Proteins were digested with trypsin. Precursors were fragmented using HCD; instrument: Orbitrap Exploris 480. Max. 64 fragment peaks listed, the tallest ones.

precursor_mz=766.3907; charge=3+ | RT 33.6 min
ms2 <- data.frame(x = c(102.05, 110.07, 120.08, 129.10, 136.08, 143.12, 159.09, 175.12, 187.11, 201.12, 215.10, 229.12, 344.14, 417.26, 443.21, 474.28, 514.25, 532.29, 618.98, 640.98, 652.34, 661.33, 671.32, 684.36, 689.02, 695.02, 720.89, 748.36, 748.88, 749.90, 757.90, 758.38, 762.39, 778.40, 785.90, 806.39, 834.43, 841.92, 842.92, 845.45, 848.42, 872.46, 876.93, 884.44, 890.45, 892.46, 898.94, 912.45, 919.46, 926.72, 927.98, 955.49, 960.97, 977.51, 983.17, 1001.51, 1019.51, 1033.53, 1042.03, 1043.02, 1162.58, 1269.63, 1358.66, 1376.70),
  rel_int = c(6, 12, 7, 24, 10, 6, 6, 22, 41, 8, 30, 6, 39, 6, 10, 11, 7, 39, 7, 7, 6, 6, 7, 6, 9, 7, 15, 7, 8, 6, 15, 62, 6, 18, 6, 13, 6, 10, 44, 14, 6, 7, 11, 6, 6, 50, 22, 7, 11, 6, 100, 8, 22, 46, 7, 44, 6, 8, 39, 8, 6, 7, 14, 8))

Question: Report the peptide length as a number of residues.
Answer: 19 residues.

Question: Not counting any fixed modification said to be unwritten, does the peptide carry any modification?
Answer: Modifications to report: none.

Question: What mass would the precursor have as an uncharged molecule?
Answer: Taking the proton mass 1.00728 off the m/z and then multiplying by 3 gives 2296.150 Da.

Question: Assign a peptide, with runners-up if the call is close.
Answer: DVEVAVEDISKETRHDLWR
Confidence: firm

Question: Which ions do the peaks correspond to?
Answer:
927.98,y15(2+)
892.46,y14(2+)
977.51,y16(2+)
842.92,y13(2+)
187.11,a2
1042.03,y17(2+)
344.14,b3
215.10,b2
175.12,y1
778.40,y12(2+)
720.89,y11(2+)
110.07,imm. H
474.28,y3
919.46,y15-NH3(2+)
443.21,b4
201.12,internal IS
514.25,b5
695.02,y17(3+)
912.45,b16(2+)
102.05,imm. E
229.12,internal VE
159.09,imm. W
Likely co-fragmented peptide: RLFDEIAPLCAER (2+, m/z 766.90): b4 532.29, b5 661.33, b7 845.45, y8 872.46, y9 1001.51